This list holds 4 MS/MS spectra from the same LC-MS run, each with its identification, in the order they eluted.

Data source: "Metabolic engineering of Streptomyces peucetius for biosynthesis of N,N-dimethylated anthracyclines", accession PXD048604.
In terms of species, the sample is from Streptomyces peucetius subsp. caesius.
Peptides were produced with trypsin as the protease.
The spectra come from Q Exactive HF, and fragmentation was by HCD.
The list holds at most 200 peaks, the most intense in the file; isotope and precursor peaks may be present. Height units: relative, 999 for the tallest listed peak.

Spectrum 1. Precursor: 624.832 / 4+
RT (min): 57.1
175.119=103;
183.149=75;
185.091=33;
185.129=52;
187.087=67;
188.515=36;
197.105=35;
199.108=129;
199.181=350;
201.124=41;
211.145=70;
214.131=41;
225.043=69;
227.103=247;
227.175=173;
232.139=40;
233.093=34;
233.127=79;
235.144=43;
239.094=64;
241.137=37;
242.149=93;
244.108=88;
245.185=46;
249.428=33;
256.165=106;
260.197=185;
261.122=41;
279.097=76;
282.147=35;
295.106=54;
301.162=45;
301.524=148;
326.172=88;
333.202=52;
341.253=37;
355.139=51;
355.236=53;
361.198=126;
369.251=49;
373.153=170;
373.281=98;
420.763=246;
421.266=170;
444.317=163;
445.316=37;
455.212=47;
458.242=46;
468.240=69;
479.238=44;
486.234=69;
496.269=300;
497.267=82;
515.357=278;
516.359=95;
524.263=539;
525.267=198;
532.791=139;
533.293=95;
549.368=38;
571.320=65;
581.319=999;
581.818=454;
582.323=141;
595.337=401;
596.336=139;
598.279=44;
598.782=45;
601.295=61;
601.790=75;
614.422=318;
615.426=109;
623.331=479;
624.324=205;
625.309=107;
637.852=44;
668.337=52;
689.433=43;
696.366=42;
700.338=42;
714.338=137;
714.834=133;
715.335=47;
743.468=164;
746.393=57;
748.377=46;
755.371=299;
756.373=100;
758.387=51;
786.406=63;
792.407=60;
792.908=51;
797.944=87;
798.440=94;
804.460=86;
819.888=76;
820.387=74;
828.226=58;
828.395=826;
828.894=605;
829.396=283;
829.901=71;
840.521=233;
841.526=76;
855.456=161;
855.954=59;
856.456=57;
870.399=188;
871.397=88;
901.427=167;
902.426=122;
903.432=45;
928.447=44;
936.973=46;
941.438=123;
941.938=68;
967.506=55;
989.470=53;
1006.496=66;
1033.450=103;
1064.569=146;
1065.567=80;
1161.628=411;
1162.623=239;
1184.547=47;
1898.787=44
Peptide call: RGFYVYDSGRPELDPEVAALLK as its M+1 isotope
Chance of being right: 99%
Ion assignments: 260.197 -> y2, 373.281 -> y3, 444.317 -> y4, 515.357 -> y5, 614.422 -> y6, 743.468 -> y7, 840.521 -> y8, 420.763 -> y8++, 797.944 -> y15++, 855.456 -> y16++, 214.131 -> b2, 361.198 -> b3, 524.263 -> b4, 901.427 -> b7, 601.295 -> b10++, 714.338 -> b12++, 828.395 -> b14++, 941.438 -> b16++, 197.105 -> b2-NH3, 1184.547 -> b10-NH3, 819.888 -> b14-NH3++, 333.202 -> a3, 496.269 -> a4, 242.149 -> internal VAA, 256.165 -> internal AAL, 301.162 -> internal SGR, 326.172 -> internal LDP, 355.236 -> internal VAAL, 369.251 -> internal AALL, 455.212 -> internal PELD, 421.266 -> y8++ 13C, 445.316 -> y4 13C, 516.359 -> y5 13C, 525.267 -> b4 13C, 615.426 -> y6 13C, 714.834 -> b12++ 13C, 715.335 -> b12++ 13C2, 798.440 -> y15++ 13C, 820.387 -> b14-NH3++ 13C, 828.894 -> b14++ 13C, 829.396 -> b14++ 13C2, 829.901 -> b14++ 13C3, 841.526 -> y8 13C, 855.954 -> y16++ 13C, 856.456 -> y16++ 13C2, 902.426 -> b7 13C, 903.432 -> b7 13C2, 941.938 -> b16++ 13C

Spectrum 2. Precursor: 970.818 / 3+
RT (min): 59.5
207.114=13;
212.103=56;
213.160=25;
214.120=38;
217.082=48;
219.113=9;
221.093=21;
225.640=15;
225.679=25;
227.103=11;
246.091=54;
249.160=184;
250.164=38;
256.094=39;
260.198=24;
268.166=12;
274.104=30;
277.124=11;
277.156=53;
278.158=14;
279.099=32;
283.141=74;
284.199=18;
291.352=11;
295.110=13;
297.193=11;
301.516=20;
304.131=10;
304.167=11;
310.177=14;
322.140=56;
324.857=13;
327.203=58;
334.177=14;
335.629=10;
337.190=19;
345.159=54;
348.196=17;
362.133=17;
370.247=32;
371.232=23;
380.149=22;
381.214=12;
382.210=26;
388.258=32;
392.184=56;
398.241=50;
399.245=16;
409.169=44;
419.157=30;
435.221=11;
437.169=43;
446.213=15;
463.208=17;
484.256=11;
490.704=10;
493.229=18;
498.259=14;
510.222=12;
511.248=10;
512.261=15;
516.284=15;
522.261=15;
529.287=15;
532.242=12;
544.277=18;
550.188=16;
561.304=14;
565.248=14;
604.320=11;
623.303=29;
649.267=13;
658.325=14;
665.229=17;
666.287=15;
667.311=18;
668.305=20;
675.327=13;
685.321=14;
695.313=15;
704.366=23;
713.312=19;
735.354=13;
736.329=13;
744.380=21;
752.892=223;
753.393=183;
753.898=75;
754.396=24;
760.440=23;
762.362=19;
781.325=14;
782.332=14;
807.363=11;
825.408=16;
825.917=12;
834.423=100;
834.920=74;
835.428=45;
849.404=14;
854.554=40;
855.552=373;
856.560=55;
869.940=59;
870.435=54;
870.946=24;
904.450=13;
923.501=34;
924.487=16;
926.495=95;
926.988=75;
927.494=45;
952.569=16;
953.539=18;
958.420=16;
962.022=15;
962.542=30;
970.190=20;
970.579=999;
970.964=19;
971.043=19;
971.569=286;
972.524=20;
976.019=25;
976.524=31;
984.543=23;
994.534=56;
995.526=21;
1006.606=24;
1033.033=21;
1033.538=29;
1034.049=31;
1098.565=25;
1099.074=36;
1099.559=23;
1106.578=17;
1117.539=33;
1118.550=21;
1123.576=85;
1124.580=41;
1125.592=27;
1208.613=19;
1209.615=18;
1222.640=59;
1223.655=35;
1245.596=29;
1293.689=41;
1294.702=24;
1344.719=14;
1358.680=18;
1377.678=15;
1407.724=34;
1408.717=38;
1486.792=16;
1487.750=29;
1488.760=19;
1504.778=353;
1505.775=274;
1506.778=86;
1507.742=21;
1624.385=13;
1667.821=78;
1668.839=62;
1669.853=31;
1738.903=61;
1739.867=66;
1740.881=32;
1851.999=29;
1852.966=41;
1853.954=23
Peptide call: LYDTGYMNVLAYPNAVEAYRTDQIK as its M+2 isotope
Chance of being right: 99%
Ion assignments: 260.198 -> y2, 388.258 -> y3, 604.320 -> y5, 760.440 -> y6, 923.501 -> y7, 994.534 -> y8, 1123.576 -> y9, 1222.640 -> y10, 1293.689 -> y11, 1407.724 -> y12, 704.366 -> y12++, 1504.778 -> y13, 752.892 -> y13++, 1667.821 -> y14, 834.423 -> y14++, 1738.903 -> y15, 869.940 -> y15++, 1851.999 -> y16, 926.495 -> y16++, 976.019 -> y17++, 1033.033 -> y18++, 1098.565 -> y19++, 1208.613 -> y21++, 277.156 -> b2, 392.184 -> b3, 493.229 -> b4, 713.312 -> b6, 370.247 -> y3-H2O, 371.232 -> y3-NH3, 1486.792 -> y13-H2O, 1487.750 -> y13-NH3, 744.380 -> y13-NH3++, 825.408 -> y14-H2O++, 532.242 -> b5-H2O, 695.313 -> b6-H2O, 249.160 -> a2, 685.321 -> a6, 212.103 -> internal PN, 213.160 -> internal VL, 214.120 -> internal NV, 217.082 -> internal DT, 221.093 -> internal GY, 246.091 -> internal MN, 256.094 -> internal DTG-H2O, 274.104 -> internal DTG, 279.099 -> internal YD, 283.141 -> internal PNA, 284.199 -> internal VLA, 295.110 -> internal YM, 304.131 -> internal TGY-H2O, 322.140 -> internal TGY, 327.203 -> internal NVL, 345.159 -> internal MNV, 362.133 -> internal YDT-H2O, 380.149 -> internal YDT, 382.210 -> internal PNAV, 398.241 -> internal NVLA, 437.169 -> internal YDTG, 511.248 -> internal PNAVE, 250.164 -> a2 13C, 278.158 -> b2 13C, 399.245 -> internal NVLA 13C, 753.393 -> y13++ 13C, 753.898 -> y13++ 13C2, 754.396 -> y13++ 13C3, 825.917 -> y14-H2O++ 13C, 834.920 -> y14++ 13C, 835.428 -> y14++ 13C2, 870.435 -> y15++ 13C, 976.524 -> y17++ 13C, 1033.538 -> y18++ 13C, 1099.074 -> y19++ 13C, 1124.580 -> y9 13C, 1125.592 -> y9 13C2, 1294.702 -> y11 13C, 1408.717 -> y12 13C, 1488.760 -> y13-NH3 13C, 1505.775 -> y13 13C, 1506.778 -> y13 13C2

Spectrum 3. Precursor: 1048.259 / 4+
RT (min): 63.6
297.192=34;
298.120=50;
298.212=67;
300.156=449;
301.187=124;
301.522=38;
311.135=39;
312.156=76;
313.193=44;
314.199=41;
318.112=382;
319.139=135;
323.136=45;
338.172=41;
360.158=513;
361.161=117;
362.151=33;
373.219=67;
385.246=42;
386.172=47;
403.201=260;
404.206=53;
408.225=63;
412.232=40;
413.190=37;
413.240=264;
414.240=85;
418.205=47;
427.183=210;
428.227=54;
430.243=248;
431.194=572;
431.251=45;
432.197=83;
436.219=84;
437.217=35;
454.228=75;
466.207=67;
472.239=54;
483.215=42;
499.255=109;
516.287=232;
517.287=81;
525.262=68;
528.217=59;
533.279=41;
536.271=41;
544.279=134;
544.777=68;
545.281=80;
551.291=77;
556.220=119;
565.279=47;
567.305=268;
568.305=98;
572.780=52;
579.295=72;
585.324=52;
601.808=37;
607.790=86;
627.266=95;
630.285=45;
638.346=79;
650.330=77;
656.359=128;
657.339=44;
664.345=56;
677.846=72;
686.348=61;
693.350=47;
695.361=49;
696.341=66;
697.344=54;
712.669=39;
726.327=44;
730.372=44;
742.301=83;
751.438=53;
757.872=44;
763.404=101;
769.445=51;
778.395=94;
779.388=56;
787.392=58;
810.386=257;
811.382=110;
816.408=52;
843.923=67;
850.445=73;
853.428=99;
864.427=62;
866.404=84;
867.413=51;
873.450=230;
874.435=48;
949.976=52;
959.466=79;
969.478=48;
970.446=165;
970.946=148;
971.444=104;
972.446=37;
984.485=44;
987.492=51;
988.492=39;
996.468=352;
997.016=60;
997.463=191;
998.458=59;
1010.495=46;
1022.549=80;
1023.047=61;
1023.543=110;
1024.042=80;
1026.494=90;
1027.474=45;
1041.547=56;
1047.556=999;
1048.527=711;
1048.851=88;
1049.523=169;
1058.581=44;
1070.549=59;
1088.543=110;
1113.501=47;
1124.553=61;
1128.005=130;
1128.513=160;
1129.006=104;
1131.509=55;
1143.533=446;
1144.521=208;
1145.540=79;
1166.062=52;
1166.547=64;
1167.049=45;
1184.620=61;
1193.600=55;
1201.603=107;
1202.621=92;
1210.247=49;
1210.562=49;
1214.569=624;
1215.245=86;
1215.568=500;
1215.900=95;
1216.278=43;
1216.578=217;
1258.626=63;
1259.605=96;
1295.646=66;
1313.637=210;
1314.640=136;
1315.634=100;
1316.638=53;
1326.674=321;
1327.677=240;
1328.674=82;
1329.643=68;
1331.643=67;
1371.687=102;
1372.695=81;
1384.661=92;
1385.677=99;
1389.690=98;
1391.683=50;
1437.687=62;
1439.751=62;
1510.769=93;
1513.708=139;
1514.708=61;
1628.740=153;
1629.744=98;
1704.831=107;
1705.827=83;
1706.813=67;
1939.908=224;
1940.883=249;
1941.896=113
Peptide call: LMDALPSGSHLALSHTITSPSMPDVDEAVAFWNEHGTPR as its M+3 isotope
Chance of being right: 99%
Ion assignments: 373.219 -> y3, 430.243 -> y4, 567.305 -> y5, 696.341 -> y6, 810.386 -> y7, 996.468 -> y8, 1143.533 -> y9, 1214.569 -> y10, 607.790 -> y10++, 1313.637 -> y11, 1384.661 -> y12, 1513.708 -> y13, 1628.740 -> y14, 1939.908 -> y17, 970.446 -> y17++, 1128.005 -> y20++, 1215.245 -> y34+++, 360.158 -> b3, 431.194 -> b4, 544.279 -> b5, 1193.600 -> b12, 816.408 -> b16++, 1124.553 -> b22++, 1437.687 -> b28++, 412.232 -> y4-H2O, 1295.646 -> y11-H2O, 1027.474 -> y18-NH3++, 413.190 -> b4-H2O, 403.201 -> a4, 516.287 -> a5, 298.212 -> internal LAL, 300.156 -> internal DAL, 312.156 -> internal PDV, 318.112 -> internal MDA, 385.246 -> internal LALS, 427.183 -> internal PDVD, 466.207 -> internal PSGSH, 556.220 -> internal PDVDE, 627.266 -> internal PDVDEA, 361.161 -> b3 13C, 404.206 -> a4 13C, 431.251 -> y4 13C, 432.197 -> b4 13C, 517.287 -> a5 13C, 545.281 -> b5 13C, 568.305 -> y5 13C, 697.344 -> y6 13C, 811.382 -> y7 13C, 970.946 -> y17++ 13C, 971.444 -> y17++ 13C2, 997.463 -> y8 13C, 998.458 -> y8 13C2, 1128.513 -> y20++ 13C, 1129.006 -> y20++ 13C2, 1215.568 -> y10 13C, 1216.578 -> y10 13C2, 1314.640 -> y11 13C, 1315.634 -> y11 13C2, 1316.638 -> y11 13C3, 1514.708 -> y13 13C, 1629.744 -> y14 13C

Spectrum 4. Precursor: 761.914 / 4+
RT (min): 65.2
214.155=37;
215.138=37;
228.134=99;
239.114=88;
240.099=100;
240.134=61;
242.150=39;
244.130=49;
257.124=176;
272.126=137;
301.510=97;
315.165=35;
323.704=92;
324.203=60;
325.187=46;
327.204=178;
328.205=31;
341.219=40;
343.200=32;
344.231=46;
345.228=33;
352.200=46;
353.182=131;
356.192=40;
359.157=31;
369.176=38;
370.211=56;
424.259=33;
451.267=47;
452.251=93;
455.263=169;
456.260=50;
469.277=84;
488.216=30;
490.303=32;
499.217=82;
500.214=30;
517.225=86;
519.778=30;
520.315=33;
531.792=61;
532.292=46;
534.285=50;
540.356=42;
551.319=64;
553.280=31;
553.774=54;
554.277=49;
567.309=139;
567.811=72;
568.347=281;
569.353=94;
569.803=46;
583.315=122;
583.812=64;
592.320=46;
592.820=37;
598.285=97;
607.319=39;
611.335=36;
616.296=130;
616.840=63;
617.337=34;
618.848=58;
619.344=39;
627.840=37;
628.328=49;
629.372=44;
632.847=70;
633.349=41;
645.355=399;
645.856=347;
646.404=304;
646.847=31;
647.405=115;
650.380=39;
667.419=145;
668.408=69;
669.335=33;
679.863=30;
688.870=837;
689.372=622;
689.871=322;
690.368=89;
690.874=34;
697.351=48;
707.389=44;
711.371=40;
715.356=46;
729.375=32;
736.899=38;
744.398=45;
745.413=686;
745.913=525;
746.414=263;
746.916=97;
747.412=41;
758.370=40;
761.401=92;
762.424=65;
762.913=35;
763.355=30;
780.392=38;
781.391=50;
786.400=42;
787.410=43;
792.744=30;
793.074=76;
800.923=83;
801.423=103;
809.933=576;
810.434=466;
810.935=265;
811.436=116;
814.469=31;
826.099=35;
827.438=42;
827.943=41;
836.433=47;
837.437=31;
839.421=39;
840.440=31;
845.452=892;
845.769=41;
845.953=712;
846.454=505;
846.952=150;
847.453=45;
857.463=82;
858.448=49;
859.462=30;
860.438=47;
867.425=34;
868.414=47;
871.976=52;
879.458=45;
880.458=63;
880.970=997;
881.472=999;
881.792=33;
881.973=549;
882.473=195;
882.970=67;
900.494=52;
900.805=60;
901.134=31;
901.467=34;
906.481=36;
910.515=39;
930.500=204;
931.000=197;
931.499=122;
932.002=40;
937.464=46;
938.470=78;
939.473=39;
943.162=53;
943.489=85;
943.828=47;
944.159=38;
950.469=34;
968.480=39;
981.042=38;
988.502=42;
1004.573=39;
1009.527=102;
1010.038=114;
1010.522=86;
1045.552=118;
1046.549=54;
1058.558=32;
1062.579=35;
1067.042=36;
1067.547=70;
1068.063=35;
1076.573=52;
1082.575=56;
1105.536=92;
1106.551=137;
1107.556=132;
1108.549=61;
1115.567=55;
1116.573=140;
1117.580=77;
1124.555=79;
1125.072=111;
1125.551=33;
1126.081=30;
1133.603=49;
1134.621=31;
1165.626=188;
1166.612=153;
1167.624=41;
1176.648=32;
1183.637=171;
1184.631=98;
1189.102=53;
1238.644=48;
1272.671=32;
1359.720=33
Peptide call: VVQQIVKDDGTVAAEISGVAGMLDLTTRR as its M+2 isotope
Chance of being right: 99%
Ion assignments: 646.404 -> y5, 323.704 -> y5++, 1062.579 -> y9, 531.792 -> y9++, 1133.603 -> y10, 567.309 -> y10++, 616.840 -> y11++, 645.355 -> y12++, 688.870 -> y13++, 745.413 -> y14++, 809.933 -> y15++, 845.452 -> y16++, 880.970 -> y17++, 930.500 -> y18++, 981.042 -> y19++, 1009.527 -> y20++, 1067.042 -> y21++, 1124.555 -> y22++, 792.744 -> y23+++, 327.204 -> b3, 455.263 -> b4, 568.347 -> b5, 667.419 -> b6, 1082.575 -> b10, 1183.637 -> b11, 592.320 -> b11++, 629.372 -> y5-NH3, 744.398 -> y6-NH3, 1045.552 -> y9-NH3, 1116.573 -> y10-NH3, 1272.671 -> y12-NH3, 1359.720 -> y13-NH3, 679.863 -> y13-H2O++, 736.899 -> y14-NH3++, 800.923 -> y15-H2O++, 801.423 -> y15-NH3++, 836.433 -> y16-H2O++, 871.976 -> y17-H2O++, 1058.558 -> y21-NH3++, 1115.567 -> y22-H2O++, 551.319 -> b5-NH3, 650.380 -> b6-NH3, 1165.626 -> b11-H2O, 1166.612 -> b11-NH3, 583.315 -> b11-H2O++, 632.847 -> b12-H2O++, 214.155 -> internal QI-CO, 215.138 -> internal LT, 228.134 -> internal VQ, 242.150 -> internal QI, 244.130 -> internal KD, 257.124 -> internal QQ, 272.126 -> internal AAE, 315.165 -> internal SGVA, 341.219 -> internal QIV, 343.200 -> internal VKD, 356.192 -> internal VQQ, 359.157 -> internal KDD, 370.211 -> internal QQI, 469.277 -> internal VQQI, 324.203 -> y5++ 13C, 328.205 -> b3 13C, 532.292 -> y9++ 13C, 567.811 -> y10++ 13C, 569.353 -> b5 13C, 583.812 -> b11-H2O++ 13C, 592.820 -> b11++ 13C, 617.337 -> y11++ 13C, 633.349 -> b12-H2O++ 13C, 645.856 -> y12++ 13C, 647.405 -> y5 13C, 689.372 -> y13++ 13C, 689.871 -> y13++ 13C2, 690.368 -> y13++ 13C3, 745.913 -> y14++ 13C, 746.414 -> y14++ 13C2, 746.916 -> y14++ 13C3, 793.074 -> y23+++ 13C, 810.434 -> y15++ 13C, 810.935 -> y15++ 13C2, 811.436 -> y15++ 13C3, 845.953 -> y16++ 13C, 846.454 -> y16++ 13C2, 846.952 -> y16++ 13C3, 881.472 -> y17++ 13C, 881.973 -> y17++ 13C2, 882.473 -> y17++ 13C3, 931.000 -> y18++ 13C, 931.499 -> y18++ 13C2, 932.002 -> y18++ 13C3, 1046.549 -> y9-NH3 13C, 1067.547 -> y21++ 13C, 1117.580 -> y10-NH3 13C, 1167.624 -> b11-NH3 13C, 1184.631 -> b11 13C